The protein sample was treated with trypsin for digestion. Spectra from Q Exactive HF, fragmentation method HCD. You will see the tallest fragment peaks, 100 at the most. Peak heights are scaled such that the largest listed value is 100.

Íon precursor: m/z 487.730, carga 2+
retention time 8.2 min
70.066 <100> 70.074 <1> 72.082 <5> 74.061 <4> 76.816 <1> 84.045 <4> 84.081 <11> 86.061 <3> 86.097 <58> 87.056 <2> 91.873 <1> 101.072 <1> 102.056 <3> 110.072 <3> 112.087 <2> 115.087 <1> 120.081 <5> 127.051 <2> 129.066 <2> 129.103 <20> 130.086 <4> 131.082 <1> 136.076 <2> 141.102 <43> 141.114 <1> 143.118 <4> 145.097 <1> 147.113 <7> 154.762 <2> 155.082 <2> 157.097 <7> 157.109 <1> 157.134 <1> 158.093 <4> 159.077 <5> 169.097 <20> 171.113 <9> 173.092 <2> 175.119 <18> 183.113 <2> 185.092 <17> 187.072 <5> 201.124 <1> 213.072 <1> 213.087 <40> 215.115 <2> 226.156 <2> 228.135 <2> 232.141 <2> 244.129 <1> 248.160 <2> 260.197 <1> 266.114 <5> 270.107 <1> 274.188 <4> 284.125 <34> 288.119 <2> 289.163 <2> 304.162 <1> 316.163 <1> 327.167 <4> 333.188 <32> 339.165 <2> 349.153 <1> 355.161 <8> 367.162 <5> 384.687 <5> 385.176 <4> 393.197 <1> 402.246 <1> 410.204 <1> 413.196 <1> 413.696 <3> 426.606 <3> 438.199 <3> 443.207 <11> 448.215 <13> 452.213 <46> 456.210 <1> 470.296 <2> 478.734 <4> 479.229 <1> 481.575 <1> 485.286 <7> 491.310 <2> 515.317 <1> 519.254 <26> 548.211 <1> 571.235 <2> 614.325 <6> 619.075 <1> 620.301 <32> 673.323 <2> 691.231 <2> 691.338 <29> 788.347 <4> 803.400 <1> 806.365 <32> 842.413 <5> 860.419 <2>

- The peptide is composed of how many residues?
  It contains 10 residues.

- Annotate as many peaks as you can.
  70.066: imm(P) | 452.213: y9^2+ | 141.102: a2 | 213.087: int. PD | 284.125: b3 | 333.188: y3 | 806.365: y8 | 620.301: y6 | 691.338: y7 | 519.254: y5 | 169.097: b2 | 175.119: y1 | 185.092: int. PD-28 | 448.215: y4 | 443.207: y9-18^2+ | 355.161: b4 | 266.114: b3-18 | 159.077: int. TG | 187.072: int. DA | 158.093: y1-17 | 327.167: a4 | 788.347: y8-18 | 385.176: int. PDAT | 74.061: imm(T) | 438.199: b5-18 | 232.141: y2 | 673.323: y7-18 | 173.092: int. AT | 155.082: int. AT-18 | 215.115: y2-17 | 112.087: imm(R-17) | 288.119: int. DAT | 571.235: int. PDATAD | 456.210: b5 | 145.097: int. AT-28 | 270.107: int. DAT-18 | 131.082: int. TG-28 | 157.109: y1-18 | 316.163: y3-17 | 244.129: int. ATA

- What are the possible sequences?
  1) APDATADTGR - 0.99

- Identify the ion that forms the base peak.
  m/z 70.066 is identified as imm(P), representing the immonium ion of proline.

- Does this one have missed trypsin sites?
  No site was missed.